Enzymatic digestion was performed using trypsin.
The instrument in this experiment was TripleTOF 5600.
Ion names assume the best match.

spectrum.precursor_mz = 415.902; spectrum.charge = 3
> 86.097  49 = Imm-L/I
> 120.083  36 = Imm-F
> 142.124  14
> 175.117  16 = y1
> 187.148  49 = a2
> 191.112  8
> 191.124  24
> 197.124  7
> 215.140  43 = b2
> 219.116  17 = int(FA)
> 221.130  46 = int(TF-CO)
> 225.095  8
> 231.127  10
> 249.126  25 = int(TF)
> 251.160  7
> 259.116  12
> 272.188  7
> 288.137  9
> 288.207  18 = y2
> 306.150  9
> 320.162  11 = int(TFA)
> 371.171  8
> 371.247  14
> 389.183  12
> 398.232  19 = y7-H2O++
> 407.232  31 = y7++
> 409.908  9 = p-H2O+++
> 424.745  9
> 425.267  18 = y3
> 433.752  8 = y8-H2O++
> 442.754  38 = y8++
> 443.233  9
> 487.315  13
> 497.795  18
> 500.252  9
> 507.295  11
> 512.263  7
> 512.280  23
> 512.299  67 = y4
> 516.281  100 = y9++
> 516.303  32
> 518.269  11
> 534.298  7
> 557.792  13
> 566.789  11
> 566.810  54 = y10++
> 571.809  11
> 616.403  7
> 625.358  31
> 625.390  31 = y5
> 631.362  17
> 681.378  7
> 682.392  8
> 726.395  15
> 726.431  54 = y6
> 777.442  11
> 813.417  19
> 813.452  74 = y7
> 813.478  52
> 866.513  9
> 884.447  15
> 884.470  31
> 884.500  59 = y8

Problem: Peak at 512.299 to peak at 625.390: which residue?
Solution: Difference 113.091, in line with leucine or isoleucine (L/I) (residue mass 113.084).

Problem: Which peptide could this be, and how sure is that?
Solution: LTFASTLSHLR (confidence 99%)

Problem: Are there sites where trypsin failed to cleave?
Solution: No, none.

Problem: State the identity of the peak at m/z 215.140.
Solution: The ion b2 accounts for m/z 215.140: the first 2 residues (LT), charge 1+.